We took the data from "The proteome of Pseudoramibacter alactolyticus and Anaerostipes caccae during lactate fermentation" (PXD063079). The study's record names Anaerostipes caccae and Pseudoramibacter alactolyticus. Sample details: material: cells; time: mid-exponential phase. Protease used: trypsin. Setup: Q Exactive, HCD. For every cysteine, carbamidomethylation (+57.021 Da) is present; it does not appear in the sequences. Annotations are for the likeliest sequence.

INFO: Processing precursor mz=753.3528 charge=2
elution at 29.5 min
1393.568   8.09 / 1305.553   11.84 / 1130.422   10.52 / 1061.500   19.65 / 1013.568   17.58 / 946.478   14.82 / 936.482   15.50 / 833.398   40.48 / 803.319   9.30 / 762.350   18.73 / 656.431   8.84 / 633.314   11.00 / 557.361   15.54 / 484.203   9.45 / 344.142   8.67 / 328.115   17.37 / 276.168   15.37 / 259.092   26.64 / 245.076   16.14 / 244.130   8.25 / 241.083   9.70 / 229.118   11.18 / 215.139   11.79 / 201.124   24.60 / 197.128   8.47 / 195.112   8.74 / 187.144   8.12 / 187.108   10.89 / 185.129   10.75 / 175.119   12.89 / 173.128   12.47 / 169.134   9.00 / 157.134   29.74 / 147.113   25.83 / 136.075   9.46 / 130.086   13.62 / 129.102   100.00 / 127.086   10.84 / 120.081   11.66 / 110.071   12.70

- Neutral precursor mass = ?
  Computed: 1504.691 Da. Method: (m/z − 1.00728) × 2.

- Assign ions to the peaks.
  175.119 y1, 276.168 y2, 633.314 y5, 762.350 y6, 833.398 y7, 946.478 y8, 1061.500 y9, 201.124 b2, 173.128 a2

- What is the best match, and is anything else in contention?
  - LSDEDLAEIDETR [very strong, 99%]

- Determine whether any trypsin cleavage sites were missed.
  No missed sites.